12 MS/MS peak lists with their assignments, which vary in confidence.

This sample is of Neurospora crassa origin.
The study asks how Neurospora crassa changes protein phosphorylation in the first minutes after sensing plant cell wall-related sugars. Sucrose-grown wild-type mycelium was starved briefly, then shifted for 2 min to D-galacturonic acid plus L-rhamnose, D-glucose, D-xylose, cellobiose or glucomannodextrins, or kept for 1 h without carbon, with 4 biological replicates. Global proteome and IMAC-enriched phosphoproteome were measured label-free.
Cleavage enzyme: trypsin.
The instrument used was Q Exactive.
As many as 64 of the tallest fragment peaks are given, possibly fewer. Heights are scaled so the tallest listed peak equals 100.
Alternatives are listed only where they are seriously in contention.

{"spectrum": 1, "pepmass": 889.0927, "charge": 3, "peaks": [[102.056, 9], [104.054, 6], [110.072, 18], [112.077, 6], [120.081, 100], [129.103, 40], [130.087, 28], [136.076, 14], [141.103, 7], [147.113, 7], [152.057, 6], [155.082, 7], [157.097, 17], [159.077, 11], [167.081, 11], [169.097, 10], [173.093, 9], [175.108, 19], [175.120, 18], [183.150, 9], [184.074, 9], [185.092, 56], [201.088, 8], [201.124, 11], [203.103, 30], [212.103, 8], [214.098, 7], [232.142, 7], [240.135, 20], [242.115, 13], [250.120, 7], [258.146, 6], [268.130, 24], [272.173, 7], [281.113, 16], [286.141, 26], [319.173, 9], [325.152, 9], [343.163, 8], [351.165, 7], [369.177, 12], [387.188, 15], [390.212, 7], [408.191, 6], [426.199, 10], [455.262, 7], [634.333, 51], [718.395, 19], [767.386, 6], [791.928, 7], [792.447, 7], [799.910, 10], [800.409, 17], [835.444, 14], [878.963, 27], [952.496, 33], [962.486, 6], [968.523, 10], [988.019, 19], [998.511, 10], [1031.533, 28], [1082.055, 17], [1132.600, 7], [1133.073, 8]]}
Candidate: TTTTTSAFSSFPAIRPTPS[+79.9663]PFASGR
Est. probability: 0.95
Alternatives: TTTTTSAFSSFPAIRPT[+79.9663]PSPFASGR (0.05)
The peaks do not settle the modification site.
Protein match: UBA/TS-N domain-containing protein (NCU03622, Q1K7R1) | Position in protein: 24-48
Identified fragments (best match): immonium F 120.081; internal-PA-CO 141.103; internal-SA 159.077; internal-PA 169.097; a(2) 175.108; y(1) 175.120; b(2)-H2O 185.092; b(2) 203.103; y(2) 232.142; b(3)-H2O 286.141; y(3) 319.173; b(4)-H2O 387.188; y(4) 390.212; y(6) 634.333; y(14)-H3PO4(2+) 718.395; y(14)(2+) 767.386; y(15)-H3PO4(2+) 791.928; y(8)-H3PO4 800.409; y(16)-H3PO4(2+) 835.444; y(17)-H3PO4(2+) 878.963; y(18)-H3PO4(2+) 952.496; y(19)-H3PO4(2+) 988.019; y(10)-H3PO4 998.511; y(20)-H3PO4(2+) 1031.533; y(21)-H3PO4(2+) 1082.055

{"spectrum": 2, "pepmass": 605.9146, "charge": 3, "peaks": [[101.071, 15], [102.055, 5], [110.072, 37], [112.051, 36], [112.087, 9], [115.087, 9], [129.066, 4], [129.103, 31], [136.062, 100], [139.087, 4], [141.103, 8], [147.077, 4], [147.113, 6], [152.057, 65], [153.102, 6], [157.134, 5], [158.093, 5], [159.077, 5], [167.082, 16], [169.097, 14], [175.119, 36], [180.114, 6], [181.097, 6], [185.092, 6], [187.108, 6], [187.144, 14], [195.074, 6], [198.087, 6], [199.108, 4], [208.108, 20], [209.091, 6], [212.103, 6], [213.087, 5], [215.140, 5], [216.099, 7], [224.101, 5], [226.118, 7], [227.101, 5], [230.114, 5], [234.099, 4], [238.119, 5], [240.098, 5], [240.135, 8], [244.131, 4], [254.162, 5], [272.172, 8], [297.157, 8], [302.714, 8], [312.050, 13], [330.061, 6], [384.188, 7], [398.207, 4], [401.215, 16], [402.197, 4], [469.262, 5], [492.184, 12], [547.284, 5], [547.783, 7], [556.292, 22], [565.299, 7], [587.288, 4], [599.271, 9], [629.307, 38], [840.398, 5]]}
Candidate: RMNS[+79.9663]QSQQM[+15.9949]PMPER
Est. probability: 0.50
Alternatives: RMNSQS[+79.9663]QQM[+15.9949]PMPER (0.40); something unlisted (0.10)
The peaks do not settle the modification site.
Protein match: Protein kinase Yak1 (prk-2, Q7SBT7) | Position in protein: 232-245
Identified fragments (best match): immonium Q 101.071; immonium E 102.055; immonium R-NH3 112.087; y(1)-NH3 158.093; y(1) 175.119; b(3)-H2O 384.188; y(3) 401.215; b(3) 402.197; b(5)-H3PO4 599.271; y(5) 629.307; y(7)-CH4SO 840.398

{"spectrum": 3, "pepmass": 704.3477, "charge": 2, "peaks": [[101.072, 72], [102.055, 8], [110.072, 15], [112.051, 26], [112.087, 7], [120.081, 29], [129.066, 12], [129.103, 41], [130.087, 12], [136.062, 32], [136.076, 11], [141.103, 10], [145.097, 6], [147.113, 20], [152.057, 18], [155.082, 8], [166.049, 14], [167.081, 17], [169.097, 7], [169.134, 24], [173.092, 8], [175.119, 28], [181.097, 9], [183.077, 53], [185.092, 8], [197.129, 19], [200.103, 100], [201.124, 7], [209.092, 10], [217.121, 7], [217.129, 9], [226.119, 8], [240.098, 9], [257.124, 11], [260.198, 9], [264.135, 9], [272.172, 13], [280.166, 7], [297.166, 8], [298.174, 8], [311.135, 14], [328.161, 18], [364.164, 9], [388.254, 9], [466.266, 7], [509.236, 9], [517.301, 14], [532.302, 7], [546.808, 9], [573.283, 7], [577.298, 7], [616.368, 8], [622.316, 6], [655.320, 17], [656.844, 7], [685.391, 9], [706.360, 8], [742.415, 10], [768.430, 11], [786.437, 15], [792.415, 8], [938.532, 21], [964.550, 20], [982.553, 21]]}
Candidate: AQQPVTS[+79.9663]VEQLK
Est. probability: 0.85
Alternatives: AQQPVT[+79.9663]SVEQLK (0.15)
The peaks do not settle the modification site.
Protein match: Protein efr-3 (efr-3, Q7SHX8) | Position in protein: 926-937
Identified fragments (best match): immonium Q 101.072; immonium E 102.055; y(1)-H2O 129.103; y(1)-NH3 130.087; y(1) 147.113; b(2)-NH3 183.077; b(2) 200.103; y(2) 260.198; internal-PVT-H2O 280.166; internal-PVT 298.174; b(3)-NH3 311.135; b(3) 328.161; y(3) 388.254; y(4) 517.301; y(5) 616.368; y(6)-H3PO4 685.391; y(7)-H3PO4 786.437; y(9)-H3PO4 982.553

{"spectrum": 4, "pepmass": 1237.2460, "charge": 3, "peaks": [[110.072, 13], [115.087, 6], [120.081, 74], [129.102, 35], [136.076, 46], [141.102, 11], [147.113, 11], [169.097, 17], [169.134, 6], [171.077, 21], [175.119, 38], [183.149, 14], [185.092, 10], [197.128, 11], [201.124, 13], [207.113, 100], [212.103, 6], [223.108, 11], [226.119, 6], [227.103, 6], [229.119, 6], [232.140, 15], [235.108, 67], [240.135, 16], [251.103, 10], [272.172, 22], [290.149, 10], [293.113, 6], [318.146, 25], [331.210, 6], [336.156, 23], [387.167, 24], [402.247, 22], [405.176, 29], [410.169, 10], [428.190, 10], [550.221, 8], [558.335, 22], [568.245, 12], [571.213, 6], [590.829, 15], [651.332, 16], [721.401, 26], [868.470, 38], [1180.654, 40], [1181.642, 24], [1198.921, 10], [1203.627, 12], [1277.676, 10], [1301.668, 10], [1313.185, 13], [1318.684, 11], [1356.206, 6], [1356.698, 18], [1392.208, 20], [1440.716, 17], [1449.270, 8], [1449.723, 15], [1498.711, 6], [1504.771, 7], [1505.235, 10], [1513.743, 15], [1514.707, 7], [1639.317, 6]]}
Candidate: SFTSYEDASAFAAGRPVASATSTSS[+79.9663]PSKFYGVAVGR
Est. probability: 0.50
Alternatives: SFTSYEDASAFAAGRPVASATS[+79.9663]TSSPSKFYGVAVGR (0.10); SFTSYEDASAFAAGRPVAS[+79.9663]ATSTSSPSKFYGVAVGR (0.10); SFTSYEDASAFAAGRPVASATST[+79.9663]SSPSKFYGVAVGR (0.05); something unlisted (0.25)
The peaks do not settle the modification site.
Identified fragments (best match): immonium F 120.081; immonium Y 136.076; internal-PV-CO 169.134; y(1) 175.119; internal-PS 185.092; internal-PV 197.128; a(2) 207.113; internal-SY-CO 223.108; y(2) 232.140; b(2) 235.108; internal-SY 251.103; internal-AFA 290.149; internal-YE 293.113; b(3)-H2O 318.146; y(3) 331.210; b(3) 336.156; y(4) 402.247; b(4)-H2O 405.176; y(6) 558.335; b(5)-H2O 568.245; y(11)(2+) 590.829; y(7) 721.401; y(8) 868.470; y(11) 1180.654; y(25)-H3PO4(2+) 1203.627; y(28)-H3PO4(2+) 1356.206; y(28)-H3PO4(2+) 13C 1356.698; y(29)(2+) 1440.716; y(31)-H3PO4(2+) 1513.743

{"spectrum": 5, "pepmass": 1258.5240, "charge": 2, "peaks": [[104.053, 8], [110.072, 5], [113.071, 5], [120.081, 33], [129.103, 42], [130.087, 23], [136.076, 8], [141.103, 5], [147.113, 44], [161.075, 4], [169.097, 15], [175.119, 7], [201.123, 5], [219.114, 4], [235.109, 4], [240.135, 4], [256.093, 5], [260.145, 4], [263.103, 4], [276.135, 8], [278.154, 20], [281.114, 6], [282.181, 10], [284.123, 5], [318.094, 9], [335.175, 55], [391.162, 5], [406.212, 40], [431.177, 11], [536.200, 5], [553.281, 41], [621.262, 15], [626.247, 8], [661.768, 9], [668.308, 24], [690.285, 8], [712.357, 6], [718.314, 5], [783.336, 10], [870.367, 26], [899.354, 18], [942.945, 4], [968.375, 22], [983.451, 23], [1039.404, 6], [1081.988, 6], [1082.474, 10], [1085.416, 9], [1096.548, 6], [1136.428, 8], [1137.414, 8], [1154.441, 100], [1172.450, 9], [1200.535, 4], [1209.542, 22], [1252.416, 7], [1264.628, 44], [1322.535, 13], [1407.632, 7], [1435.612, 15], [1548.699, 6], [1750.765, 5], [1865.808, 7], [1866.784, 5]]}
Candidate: S[+79.9663]ADYDRYDADPAILSDDFAGMK
Est. probability: 0.99
Alternatives: -
Protein match: CUE domain-containing protein (NCU11427, A7UXH9) | Position in protein: 279-300
Identified fragments: immonium M 104.053; immonium F 120.081; y(1)-H2O 129.103; y(1)-NH3 130.087; immonium Y 136.076; internal-PA-CO 141.103; y(1) 147.113; internal-PA 169.097; internal-LS 201.123; internal-FA 219.114; internal-DF-CO 235.109; b(3)-H3PO4 256.093; y(2)-H2O 260.145; internal-DF 263.103; internal-FAG 276.135; y(2) 278.154; internal-PAI 282.181; internal-ADP 284.123; internal-SDD 318.094; y(3) 335.175; internal-DFAG 391.162; y(4) 406.212; internal-LSDD 431.177; y(5) 553.281; b(11)-H3PO4(2+) 626.247; b(12)-H3PO4(2+) 661.768; y(6) 668.308; b(6)-H3PO4 690.285; b(13)-H3PO4(2+) 718.314; y(7) 783.336; y(8) 870.367; y(17)(2+) 942.945; b(8)-H3PO4 968.375; y(9) 983.451; b(9)-H3PO4 1039.404; y(19)(2+) 1081.988; b(10)-H3PO4 1154.441; prec-H3PO4(2+) 1209.542; b(10) 1252.416; y(12) 1264.628; b(12)-H3PO4 1322.535; b(13)-H3PO4 1435.612; b(14)-H3PO4 1548.699; b(16)-H3PO4 1750.765

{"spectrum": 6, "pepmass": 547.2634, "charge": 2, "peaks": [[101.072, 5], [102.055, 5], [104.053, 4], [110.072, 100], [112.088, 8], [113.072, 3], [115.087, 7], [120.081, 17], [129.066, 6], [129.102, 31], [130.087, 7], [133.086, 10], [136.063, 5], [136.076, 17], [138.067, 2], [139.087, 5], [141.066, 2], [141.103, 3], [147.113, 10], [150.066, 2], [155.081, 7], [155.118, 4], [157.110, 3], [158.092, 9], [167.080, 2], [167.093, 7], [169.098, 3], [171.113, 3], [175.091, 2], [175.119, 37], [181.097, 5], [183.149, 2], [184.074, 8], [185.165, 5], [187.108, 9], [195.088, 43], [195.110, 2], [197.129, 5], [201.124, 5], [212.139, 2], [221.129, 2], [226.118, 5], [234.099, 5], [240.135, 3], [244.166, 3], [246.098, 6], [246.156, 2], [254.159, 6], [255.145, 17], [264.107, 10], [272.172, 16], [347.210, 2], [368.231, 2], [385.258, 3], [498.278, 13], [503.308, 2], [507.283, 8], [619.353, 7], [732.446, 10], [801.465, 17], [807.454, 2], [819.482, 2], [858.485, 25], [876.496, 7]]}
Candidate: HGS[+79.9663]LAYLPR
Est. probability: 0.99
Alternatives: -
Protein match: Large ribosomal subunit protein uL3 (rpl-3, P59671) | Position in protein: 11-19
Identified fragments: immonium H 110.072; immonium R-NH3 112.088; immonium Y 136.076; y(1)-H2O 157.110; y(1)-NH3 158.092; a(2) 167.093; y(1) 175.119; b(2) 195.088; y(2)-H2O 254.159; y(2)-NH3 255.145; b(3)-H3PO4 264.107; y(2) 272.172; y(3)-NH3 368.231; y(3) 385.258; prec-H3PO4(2+) 498.278; y(5) 619.353; y(6) 732.446; y(7)-H3PO4 801.465; y(8)-H3PO4 858.485

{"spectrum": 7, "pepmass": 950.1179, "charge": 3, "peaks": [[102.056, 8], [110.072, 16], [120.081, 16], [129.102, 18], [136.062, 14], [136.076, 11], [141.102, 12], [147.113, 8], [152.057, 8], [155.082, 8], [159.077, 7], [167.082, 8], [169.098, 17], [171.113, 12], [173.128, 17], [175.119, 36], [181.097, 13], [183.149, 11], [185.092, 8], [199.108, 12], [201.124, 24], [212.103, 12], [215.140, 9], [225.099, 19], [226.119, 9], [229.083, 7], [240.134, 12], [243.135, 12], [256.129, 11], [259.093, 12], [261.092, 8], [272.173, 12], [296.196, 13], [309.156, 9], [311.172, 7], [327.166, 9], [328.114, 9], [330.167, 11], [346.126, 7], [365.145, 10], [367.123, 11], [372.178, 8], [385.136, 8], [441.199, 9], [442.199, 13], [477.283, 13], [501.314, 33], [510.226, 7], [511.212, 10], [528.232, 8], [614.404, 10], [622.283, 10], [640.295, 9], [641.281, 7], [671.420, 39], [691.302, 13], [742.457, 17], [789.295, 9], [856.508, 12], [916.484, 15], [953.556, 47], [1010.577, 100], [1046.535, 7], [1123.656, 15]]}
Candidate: ISIEESMEPASADS[+79.9663]PTLGPNAGLGGLVR
Est. probability: 0.70
Alternatives: ISIEESMEPAS[+79.9663]ADSPTLGPNAGLGGLVR (0.10); ISIEESMEPASADSPT[+79.9663]LGPNAGLGGLVR (0.05)
The peaks do not settle the modification site.
Protein match: Uncharacterized protein (NCU05575, Q7S6Y8) | Position in protein: 549-576
Identified fragments (best match): immonium E 102.056; internal-PA-CO 141.102; internal-GP 155.082; internal-AS 159.077; internal-PA 169.098; internal-LG 171.113; a(2) 173.128; y(1) 175.119; internal-PT-H2O 181.097; internal-PT 199.108; b(2) 201.124; internal-PN 212.103; internal-TL 215.140; internal-IE 243.135; internal-PAS 256.129; internal-EE 259.093; internal-ME 261.092; b(3)-H2O 296.196; internal-PASA 327.166; internal-EES-H2O 328.114; internal-SIE 330.167; internal-EES 346.126; internal-IEE 372.178; y(10)(2+) 477.283; y(5) 501.314; y(6) 614.404; y(7) 671.420; y(8) 742.457; y(9) 856.508; y(20)-H3PO4(2+) 916.484; y(10) 953.556; y(11) 1010.577; y(22)-H3PO4(2+) 1046.535; y(12) 1123.656

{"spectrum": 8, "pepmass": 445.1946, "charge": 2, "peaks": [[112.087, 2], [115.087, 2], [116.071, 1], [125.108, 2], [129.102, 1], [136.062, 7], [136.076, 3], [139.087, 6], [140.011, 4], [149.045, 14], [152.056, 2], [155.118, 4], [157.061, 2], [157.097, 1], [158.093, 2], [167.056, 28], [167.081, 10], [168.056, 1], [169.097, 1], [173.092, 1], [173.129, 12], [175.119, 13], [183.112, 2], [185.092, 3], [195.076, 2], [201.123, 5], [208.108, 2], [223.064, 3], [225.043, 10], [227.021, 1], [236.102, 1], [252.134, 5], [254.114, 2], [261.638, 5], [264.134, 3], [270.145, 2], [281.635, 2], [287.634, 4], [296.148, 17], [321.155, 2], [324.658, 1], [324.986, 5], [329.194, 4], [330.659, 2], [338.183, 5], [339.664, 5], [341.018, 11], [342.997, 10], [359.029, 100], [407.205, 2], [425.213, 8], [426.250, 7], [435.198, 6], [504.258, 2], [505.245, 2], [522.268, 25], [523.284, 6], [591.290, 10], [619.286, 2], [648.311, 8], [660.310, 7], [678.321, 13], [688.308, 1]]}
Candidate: LSS[+79.9663]PSYR
Est. probability: 0.99
Alternatives: -
Protein match: DUF7514 domain-containing protein (NCU08391, V5IPP0) | Position in protein: 716-722
Identified fragments: immonium R-NH3 112.087; immonium Y 136.076; y(1)-NH3 158.093; a(2) 173.129; y(1) 175.119; b(2)-H2O 183.112; b(2) 201.123; y(4)(2+) 261.638; b(3)-H3PO4 270.145; y(5)-H3PO4(2+) 296.148; y(2)-NH3 321.155; y(2) 338.183; y(6)-H3PO4(2+) 339.664; y(3)-H2O 407.205; y(3) 425.213; y(4)-H2O 504.258; y(4)-NH3 505.245; y(4) 522.268; y(5)-H3PO4 591.290; y(6)-H3PO4 678.321

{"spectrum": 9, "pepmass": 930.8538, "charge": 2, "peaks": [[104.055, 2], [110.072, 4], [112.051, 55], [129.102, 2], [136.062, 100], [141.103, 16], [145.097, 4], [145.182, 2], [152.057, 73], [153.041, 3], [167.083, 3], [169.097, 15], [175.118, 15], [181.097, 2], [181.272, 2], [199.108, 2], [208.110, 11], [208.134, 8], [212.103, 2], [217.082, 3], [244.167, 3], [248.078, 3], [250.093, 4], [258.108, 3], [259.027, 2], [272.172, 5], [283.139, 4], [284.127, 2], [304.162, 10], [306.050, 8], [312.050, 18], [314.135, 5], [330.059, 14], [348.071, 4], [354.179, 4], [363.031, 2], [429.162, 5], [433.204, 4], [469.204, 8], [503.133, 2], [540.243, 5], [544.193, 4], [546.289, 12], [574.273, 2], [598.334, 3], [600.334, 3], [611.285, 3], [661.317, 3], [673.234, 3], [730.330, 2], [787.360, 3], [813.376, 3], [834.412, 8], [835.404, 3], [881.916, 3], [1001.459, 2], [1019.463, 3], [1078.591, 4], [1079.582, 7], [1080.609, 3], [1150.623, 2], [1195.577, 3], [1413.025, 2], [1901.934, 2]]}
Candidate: APTDDDESTTS[+79.9663]DIEER
Est. probability: 0.45
Alternatives: APTDDDES[+79.9663]TTSDIEER (0.25); APTDDDEST[+79.9663]TSDIEER (0.15); APTDDDESTT[+79.9663]SDIEER (0.10)
The peaks do not settle the modification site.
Protein match: Nucleosome assembly protein (naf-1, F5HGC3) | Position in protein: 308-323
Identified fragments (best match): a(2) 141.103; b(2) 169.097; y(1) 175.118; y(2) 304.162; y(3) 433.204; y(4) 546.289; y(5) 661.317; y(6)-H3PO4 730.330; y(9)-H3PO4 1019.463

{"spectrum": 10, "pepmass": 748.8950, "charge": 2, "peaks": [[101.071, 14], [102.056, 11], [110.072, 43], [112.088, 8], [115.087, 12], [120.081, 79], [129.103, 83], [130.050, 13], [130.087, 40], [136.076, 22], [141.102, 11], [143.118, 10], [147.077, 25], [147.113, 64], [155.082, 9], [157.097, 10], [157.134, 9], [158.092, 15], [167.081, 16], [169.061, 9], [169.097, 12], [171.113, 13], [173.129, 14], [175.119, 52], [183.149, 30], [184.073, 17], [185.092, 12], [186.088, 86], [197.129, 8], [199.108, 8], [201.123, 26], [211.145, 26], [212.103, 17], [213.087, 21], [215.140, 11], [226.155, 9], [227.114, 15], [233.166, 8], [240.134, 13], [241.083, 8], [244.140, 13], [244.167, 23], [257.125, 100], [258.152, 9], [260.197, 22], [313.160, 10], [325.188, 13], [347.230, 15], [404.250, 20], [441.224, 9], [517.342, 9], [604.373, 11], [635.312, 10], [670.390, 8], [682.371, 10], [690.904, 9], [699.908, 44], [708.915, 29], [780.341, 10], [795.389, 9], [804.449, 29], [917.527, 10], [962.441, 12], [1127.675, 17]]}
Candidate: SRS[+79.9663]QGLALSLGSLK
Est. probability: 0.98
Alternatives: -
Protein match: Coatomer subunit beta (NCU04404, Q7RZ70) | Position in protein: 935-948
Identified fragments: immonium Q 101.071; immonium R-NH3 112.088; y(1)-H2O 129.103; y(1)-NH3 130.087; y(1) 147.113; b(2)-NH3 227.114; b(2) 244.140; y(2) 260.197; b(3)-H3PO4 313.160; y(3) 347.230; y(4) 404.250; b(4)-H3PO4 441.224; y(5) 517.342; y(6) 604.373; b(7)-H3PO4 682.371; prec-H3PO4(2+) 699.908; b(7) 780.341; b(9)-H2O 962.441

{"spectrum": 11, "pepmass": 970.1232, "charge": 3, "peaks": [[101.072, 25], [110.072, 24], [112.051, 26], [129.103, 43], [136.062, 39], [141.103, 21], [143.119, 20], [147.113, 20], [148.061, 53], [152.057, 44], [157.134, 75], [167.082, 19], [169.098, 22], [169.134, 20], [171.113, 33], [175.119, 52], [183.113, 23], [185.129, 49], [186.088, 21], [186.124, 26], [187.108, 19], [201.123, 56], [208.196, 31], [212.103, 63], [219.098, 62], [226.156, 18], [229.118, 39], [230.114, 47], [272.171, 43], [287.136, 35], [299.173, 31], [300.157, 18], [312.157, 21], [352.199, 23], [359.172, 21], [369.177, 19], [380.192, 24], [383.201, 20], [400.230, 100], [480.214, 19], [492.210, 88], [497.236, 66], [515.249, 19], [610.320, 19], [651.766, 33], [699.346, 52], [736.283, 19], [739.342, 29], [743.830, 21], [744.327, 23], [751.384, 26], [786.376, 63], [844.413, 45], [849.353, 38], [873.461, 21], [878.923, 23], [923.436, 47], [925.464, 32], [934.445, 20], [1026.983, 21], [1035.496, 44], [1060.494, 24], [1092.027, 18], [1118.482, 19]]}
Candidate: EVTQGLIGQQS[+79.9663]PIASTSAHHSPSDQPR
Est. probability: 0.98
Alternatives: -
Protein match: ZIP family zinc transporter (NCU00860, Q7SFH1) | Position in protein: 193-219
Identified fragments: immonium Q 101.072; immonium H 110.072; y(1) 175.119; a(2) 201.123; b(2) 229.118; y(2) 272.171; internal-TQG 287.136; internal-QGL 299.173; b(3)-H2O 312.157; y(3)-NH3 383.201; y(3) 400.230; b(5)-H2O 497.236; b(5) 515.249; b(6)-H2O 610.320; y(6) 699.346; y(14)(2+) 739.342; y(7) 786.376; y(16)(2+) 844.413; y(17)-H3PO4(2+) 878.923; y(8) 923.436; y(20)-H3PO4(2+) 1035.496; y(9) 1060.494; y(21)-H3PO4(2+) 1092.027

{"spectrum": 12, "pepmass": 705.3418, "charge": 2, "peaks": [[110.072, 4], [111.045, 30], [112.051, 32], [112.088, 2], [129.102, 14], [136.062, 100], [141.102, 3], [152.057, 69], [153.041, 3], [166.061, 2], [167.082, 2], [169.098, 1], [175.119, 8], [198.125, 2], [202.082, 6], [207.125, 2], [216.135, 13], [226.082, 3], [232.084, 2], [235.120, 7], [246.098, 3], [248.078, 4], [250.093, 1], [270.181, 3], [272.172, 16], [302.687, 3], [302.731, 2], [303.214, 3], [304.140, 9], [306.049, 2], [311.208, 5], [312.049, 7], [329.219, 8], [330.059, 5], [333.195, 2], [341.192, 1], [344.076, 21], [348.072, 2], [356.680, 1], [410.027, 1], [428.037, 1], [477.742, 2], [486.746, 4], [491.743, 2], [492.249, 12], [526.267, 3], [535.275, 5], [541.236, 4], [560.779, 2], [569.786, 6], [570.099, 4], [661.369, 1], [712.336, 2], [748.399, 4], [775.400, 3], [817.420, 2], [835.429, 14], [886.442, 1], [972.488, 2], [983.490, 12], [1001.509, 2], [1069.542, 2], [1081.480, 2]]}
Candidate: SKIPGGSKTDS[+79.9663]PR
Est. probability: 0.90
Alternatives: SKIPGGSKT[+79.9663]DSPR (0.05)
The peaks do not settle the modification site.
Protein match: Serine/threonine-protein phosphatase (pzl-1, V5IQF0) | Position in protein: 44-56
Identified fragments (best match): immonium R-NH3 112.088; y(1) 175.119; b(2)-H2O 198.125; b(2) 216.135; y(2) 272.172; b(3)-H2O 311.208; b(3) 329.219; y(3)-H3PO4 341.192; y(10)-H3PO4(2+) 492.249; y(10)(2+) 541.236; y(9)-H3PO4 886.442; y(10)-H3PO4 983.490; y(10) 1081.480